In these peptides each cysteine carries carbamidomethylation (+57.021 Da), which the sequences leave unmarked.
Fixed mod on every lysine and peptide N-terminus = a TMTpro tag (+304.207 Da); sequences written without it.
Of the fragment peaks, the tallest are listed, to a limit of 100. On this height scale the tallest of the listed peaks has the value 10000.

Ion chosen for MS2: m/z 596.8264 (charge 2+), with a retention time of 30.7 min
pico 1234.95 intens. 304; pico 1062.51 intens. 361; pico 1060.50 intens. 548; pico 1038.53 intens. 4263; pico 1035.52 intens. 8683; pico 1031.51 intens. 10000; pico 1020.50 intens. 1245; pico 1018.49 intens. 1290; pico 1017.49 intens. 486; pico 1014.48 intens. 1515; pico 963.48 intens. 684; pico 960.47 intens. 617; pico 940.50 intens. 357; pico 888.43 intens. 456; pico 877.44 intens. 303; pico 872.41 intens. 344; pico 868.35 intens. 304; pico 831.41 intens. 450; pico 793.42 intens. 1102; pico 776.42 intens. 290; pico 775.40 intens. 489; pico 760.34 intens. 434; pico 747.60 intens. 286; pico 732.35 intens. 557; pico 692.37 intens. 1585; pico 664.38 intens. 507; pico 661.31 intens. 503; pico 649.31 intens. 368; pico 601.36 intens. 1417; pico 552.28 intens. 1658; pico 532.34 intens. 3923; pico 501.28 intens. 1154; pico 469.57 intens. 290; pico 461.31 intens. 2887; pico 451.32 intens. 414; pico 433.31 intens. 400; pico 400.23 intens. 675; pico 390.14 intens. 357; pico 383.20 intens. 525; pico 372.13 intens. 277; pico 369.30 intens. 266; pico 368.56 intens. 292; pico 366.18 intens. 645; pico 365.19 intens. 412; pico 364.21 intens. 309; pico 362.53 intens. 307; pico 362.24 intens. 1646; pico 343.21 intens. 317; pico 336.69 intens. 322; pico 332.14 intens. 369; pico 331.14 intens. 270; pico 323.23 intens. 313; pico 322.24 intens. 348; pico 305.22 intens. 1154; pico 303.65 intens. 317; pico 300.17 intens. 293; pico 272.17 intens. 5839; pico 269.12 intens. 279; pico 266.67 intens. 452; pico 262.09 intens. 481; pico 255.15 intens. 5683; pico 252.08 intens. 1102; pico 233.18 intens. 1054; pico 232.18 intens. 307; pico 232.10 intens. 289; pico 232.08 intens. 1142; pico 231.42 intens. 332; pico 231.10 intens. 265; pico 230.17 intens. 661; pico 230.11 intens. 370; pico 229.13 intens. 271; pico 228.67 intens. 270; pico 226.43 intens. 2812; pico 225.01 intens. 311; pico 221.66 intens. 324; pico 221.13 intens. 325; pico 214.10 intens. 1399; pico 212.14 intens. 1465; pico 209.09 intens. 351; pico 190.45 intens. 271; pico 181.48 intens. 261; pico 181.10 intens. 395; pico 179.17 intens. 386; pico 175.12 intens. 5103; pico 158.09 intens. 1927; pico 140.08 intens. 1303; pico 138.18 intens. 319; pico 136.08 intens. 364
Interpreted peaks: y1 +R 175.12; y2 +P 272.17; y3 +Q 400.23; y4 +T 501.28; y5 +C 661.31; y6 +A 732.35; y7 +V 831.41; b1 +G 362.24; b2 +V 461.31; b3 +A 532.34; b4 +C 692.37; b5 +T 793.42; y1-NH3 158.09; y2-NH3 255.15; y3-NH3 383.20; b5-H2O 775.40; a2 433.31; a4 664.38; internal-VAC 331.14; internal-CTQ-H2O 372.13; internal-CTQ 390.14; whole tag 305.22
Top hit: GVACTQPR
Certainty: confident, 99%
Next best: none found
Modified residues: only the fixed ones
Elemental formula: C43[13C]7H86N14[15N]2O15S
Monoisotopic mass: 1191.6355 Da
Error: +2.3 ppm
Matched intensity: 39%
Backbone bonds with an ion: 7 of 7
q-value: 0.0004
Neutral mass: 1191.638 Da
Order not fixed by the main ion series: none

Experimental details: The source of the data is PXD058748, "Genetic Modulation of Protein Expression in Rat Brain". The sample material stems from Rattus norvegicus. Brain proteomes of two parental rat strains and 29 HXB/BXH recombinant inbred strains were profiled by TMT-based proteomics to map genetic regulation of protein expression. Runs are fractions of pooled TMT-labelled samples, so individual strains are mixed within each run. Sample conditions: material: whole brain. Digested with trypsin. Setup: Orbitrap Fusion, HCD.